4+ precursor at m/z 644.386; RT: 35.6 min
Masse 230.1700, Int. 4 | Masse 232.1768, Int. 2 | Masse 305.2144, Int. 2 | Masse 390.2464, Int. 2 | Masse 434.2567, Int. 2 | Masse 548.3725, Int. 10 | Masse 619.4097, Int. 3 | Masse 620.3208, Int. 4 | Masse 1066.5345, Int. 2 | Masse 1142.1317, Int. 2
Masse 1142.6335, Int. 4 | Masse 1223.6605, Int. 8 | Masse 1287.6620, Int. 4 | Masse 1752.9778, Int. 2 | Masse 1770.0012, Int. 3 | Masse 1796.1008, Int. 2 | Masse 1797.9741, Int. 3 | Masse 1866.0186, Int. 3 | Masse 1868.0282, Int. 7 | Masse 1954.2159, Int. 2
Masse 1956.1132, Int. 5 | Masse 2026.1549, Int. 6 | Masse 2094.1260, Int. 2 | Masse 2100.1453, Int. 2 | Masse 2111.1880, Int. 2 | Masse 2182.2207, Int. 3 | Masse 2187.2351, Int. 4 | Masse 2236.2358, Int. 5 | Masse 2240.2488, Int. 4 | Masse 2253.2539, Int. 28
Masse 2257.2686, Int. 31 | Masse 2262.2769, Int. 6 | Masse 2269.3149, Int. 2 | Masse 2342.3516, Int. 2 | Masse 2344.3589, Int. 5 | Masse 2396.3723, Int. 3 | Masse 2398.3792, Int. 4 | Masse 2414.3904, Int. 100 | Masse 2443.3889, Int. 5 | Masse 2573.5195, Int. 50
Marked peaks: y2 548.3725; y3 619.4097; b1 434.2567; b3 620.3208; b10 1956.1132; tag ion 305.2144
Best candidate: (+304.21)-EADK(+304.21)AAAK(+304.21)EEAPK(+304.21) (confidence 90%)
Modifications: a TMTpro tag on the N-terminus, a TMTpro tag on K4, a TMTpro tag on K8 and a TMTpro tag on K13
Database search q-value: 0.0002
Precursor neutral mass: 2573.515 Da

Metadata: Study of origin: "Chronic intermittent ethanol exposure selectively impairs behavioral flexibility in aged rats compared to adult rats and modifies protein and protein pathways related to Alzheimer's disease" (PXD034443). The sample material stems from Rattus norvegicus. The digesting enzyme was trypsin. Instrument = Q Exactive HF.